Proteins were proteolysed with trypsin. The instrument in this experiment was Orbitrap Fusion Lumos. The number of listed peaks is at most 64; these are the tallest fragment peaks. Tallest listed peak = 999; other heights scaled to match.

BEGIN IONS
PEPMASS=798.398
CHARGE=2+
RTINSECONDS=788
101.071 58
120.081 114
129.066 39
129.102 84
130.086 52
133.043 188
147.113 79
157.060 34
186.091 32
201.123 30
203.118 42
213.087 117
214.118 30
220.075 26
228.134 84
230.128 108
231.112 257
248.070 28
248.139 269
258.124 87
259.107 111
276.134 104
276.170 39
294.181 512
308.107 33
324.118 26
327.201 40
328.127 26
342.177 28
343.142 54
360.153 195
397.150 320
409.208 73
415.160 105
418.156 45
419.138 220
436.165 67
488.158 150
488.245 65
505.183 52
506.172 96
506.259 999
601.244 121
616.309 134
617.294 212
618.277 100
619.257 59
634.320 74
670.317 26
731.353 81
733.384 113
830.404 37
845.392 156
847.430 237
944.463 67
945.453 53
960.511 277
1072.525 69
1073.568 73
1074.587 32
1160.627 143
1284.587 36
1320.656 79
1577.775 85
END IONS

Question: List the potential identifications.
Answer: QFC[Carbamidomethyl]SLLNVQPDFK 0.99

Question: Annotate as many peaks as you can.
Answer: a1 (101.071), immonium F (120.081), y1-H2O (129.102), y1-NH3 (130.086), immonium C(cam) (133.043), y1 (147.113), internal SL (201.123), internal PD (213.087), internal NV (214.118), internal C[Carbamidomethyl]S-CO (220.075), internal LN (228.134), internal C[Carbamidomethyl]S (248.070), a2 (248.139), b2-H2O (258.124), b2-NH3 (259.107), b2 (276.134), y2-H2O (276.170), y2 (294.181), internal FC[Carbamidomethyl] (308.107), internal LNV (327.201), internal NVQ (342.177), internal PDF (360.153), y3 (409.208), b3-H2O (418.156), b3-NH3 (419.138), b3 (436.165), y4-H2O (488.245), b4-H2O (505.183), b4-NH3 (506.172), y4 (506.259), y5-H2O (616.309), y5-NH3 (617.294), b5-H2O (618.277), b5-NH3 (619.257), y5 (634.320), b6-H2O (731.353), y6 (733.384), y7-NH3 (830.404), b7-H2O (845.392), y7 (847.430), b8-H2O (944.463), b8-NH3 (945.453), y8 (960.511), b9-H2O (1072.525), y10 (1160.627), b11-H2O (1284.587), y11 (1320.656)

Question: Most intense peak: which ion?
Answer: At m/z 506.259 the ion is y4, which denotes the last 4 residues (PDFK), charge 1+.